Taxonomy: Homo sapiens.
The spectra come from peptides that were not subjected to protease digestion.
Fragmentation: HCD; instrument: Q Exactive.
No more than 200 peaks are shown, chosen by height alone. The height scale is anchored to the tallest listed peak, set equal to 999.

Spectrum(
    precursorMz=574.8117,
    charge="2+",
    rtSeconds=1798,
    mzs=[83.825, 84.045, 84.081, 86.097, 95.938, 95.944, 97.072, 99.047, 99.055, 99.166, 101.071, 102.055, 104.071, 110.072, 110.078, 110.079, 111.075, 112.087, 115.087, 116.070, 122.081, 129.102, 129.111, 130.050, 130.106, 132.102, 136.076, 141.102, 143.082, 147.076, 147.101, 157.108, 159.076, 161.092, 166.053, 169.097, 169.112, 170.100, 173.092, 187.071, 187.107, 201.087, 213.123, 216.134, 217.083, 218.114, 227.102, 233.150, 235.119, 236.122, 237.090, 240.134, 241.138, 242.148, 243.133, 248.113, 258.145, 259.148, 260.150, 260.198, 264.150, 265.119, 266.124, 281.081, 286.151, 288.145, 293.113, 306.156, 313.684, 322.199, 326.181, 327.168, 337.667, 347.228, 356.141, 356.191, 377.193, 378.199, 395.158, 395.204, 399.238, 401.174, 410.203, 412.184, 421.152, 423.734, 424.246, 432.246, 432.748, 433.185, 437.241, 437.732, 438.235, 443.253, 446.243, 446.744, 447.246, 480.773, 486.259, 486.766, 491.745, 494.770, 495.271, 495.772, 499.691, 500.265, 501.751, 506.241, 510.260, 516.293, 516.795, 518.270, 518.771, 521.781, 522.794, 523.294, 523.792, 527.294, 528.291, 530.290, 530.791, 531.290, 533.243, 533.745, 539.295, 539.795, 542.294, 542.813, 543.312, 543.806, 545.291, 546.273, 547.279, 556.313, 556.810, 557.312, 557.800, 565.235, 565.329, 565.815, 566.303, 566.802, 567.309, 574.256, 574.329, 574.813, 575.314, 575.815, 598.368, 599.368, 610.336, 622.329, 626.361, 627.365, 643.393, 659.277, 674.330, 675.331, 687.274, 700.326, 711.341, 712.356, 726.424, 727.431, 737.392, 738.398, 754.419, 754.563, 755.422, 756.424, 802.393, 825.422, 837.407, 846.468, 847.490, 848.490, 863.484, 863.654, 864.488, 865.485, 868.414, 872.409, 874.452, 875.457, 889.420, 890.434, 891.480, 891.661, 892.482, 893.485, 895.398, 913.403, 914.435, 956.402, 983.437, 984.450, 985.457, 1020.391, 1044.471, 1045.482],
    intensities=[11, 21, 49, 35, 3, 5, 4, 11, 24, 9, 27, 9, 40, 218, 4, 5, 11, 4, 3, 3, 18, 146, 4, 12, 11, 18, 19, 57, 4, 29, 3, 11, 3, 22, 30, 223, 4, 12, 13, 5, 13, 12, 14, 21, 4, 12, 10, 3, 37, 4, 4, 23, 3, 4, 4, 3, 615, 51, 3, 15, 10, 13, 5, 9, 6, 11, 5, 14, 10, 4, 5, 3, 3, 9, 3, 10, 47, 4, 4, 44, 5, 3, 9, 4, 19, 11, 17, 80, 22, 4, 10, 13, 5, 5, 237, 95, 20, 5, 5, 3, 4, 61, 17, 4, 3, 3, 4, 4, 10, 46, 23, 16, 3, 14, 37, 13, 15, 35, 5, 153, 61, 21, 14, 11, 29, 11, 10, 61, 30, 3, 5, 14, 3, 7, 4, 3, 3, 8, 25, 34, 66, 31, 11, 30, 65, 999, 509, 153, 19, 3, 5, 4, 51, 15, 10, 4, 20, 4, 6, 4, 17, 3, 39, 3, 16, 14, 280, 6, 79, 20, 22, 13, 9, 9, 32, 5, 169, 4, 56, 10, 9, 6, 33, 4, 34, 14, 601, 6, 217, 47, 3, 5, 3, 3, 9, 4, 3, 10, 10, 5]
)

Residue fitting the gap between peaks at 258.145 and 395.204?
The residue mass of histidine (H) is 137.059, which matches the gap of 137.059.

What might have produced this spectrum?
- REIQVQHPAA [99%]

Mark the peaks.
- immonium E-H2O, 84.045
- immonium L/I, 86.097
- immonium Q, 101.071
- immonium E, 102.055
- immonium H, 110.072
- immonium H isotope, 111.075
- immonium R-NH3, 112.087
- a(1), 129.111
- int(PA-CO), 141.102
- y(2)-H2O, 143.082
- y(2), 161.092
- int(PA), 169.097
- int(PA) isotope, 170.100
- int(HP), 235.119
- int(HP) isotope, 236.122
- y(3)-H2O, 240.134
- y(3)-H2O isotope, 241.138
- int(IQ), 242.148
- int(EI), 243.133
- y(3), 258.145
- y(3) isotope, 259.148
- y(3) 2nd isotope, 260.150
- int(QH), 266.124
- b(2), 286.151
- int(HPA), 306.156
- b(5)++, 313.684
- int(QVQ), 356.191
- y(4)-H2O, 377.193
- y(4)-H2O isotope, 378.199
- y(4), 395.204
- b(3), 399.238
- b(7)-H2O++, 437.241
- b(7)-NH3++, 437.732
- b(7)-NH3++ isotope, 438.235
- b(7)++, 446.243
- b(7)++ isotope, 446.744
- b(7)++ 2nd isotope, 447.246
- b(8)-NH3++, 486.259
- b(8)++, 494.770
- b(8)++ isotope, 495.271
- b(8)++ 2nd isotope, 495.772
- y(5)-NH3, 506.241
- b(4), 527.294
- b(9)++, 530.290
- b(9)++ isotope, 530.791
- b(9)++ 2nd isotope, 531.290
- p-NH3++, 566.303
- p-NH3++ isotope, 566.802
- p-NH3++ 2nd isotope, 567.309
- p++, 574.813
- p++ isotope, 575.314
- p++ 2nd isotope, 575.815
- a(5), 598.368
- a(5) isotope, 599.368
- y(6), 622.329
- b(5), 626.361
- b(5) isotope, 627.365
- a(6), 726.424
- a(6) isotope, 727.431
- b(6)-NH3, 737.392
- b(6)-NH3 isotope, 738.398
- b(6), 754.419
- b(6) isotope, 755.422
- b(6) 2nd isotope, 756.424
- a(7), 863.484
- a(7) isotope, 864.488
- a(7) 2nd isotope, 865.485
- b(7)-NH3, 874.452
- b(7)-NH3 isotope, 875.457
- b(7), 891.480
- b(7) isotope, 892.482
- b(7) 2nd isotope, 893.485

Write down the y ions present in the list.
y2, y3, y4 and y6.

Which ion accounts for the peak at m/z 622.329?
The ion y(6) accounts for m/z 622.329: the last 6 residues (VQHPAA), charge 1+.

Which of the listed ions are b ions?
b2, b3, b4, b5, b6, b7, b8 and b9.